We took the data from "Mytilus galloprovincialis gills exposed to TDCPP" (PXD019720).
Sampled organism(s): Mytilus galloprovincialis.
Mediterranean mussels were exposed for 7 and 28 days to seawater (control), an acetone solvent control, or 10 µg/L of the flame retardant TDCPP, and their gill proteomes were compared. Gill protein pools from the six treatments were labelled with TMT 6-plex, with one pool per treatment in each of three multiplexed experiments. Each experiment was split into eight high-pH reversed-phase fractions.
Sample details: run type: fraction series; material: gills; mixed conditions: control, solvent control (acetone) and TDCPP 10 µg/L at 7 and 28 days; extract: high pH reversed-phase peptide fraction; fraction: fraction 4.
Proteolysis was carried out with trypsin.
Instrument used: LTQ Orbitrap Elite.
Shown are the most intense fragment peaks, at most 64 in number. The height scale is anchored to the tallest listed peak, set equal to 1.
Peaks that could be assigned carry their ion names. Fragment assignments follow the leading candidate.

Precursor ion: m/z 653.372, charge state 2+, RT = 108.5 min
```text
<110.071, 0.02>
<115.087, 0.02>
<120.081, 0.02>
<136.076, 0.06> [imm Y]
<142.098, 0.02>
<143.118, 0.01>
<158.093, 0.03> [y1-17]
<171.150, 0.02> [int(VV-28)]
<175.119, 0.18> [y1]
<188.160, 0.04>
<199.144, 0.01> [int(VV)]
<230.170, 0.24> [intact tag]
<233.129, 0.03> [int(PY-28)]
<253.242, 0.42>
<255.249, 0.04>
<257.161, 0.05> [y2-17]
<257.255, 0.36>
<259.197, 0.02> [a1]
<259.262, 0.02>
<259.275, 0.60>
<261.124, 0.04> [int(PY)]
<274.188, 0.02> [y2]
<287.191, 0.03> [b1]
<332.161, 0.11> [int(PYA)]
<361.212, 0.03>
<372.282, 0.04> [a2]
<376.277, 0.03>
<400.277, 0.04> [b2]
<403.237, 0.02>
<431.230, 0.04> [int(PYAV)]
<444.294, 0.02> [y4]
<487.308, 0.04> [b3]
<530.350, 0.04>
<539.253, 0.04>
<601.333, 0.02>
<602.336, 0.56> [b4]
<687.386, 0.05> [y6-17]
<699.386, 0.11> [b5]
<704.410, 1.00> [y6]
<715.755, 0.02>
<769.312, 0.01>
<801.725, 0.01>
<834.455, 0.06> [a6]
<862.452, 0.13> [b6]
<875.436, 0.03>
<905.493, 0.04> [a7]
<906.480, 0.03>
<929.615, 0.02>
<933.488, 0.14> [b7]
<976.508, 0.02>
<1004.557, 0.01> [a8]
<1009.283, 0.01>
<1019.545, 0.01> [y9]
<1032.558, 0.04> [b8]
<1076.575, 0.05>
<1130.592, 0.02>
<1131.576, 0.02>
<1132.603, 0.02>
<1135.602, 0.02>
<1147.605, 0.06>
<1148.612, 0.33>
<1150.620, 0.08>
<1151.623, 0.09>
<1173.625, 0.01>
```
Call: [TMT6plex]-GLSDPYAVVR [0.99]
Elemental formula: C56[13C]4H97N14[15N]O17; Theoretical neutral mass: 1304.7291 Da; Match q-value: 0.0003; Source protein: Extended synaptotagmin-2 (MGAL_10B067209, A0A8B6FLN2); Position in protein: 208-217; Measured neutral mass: 1304.729 Da; Stretches of unproven order: none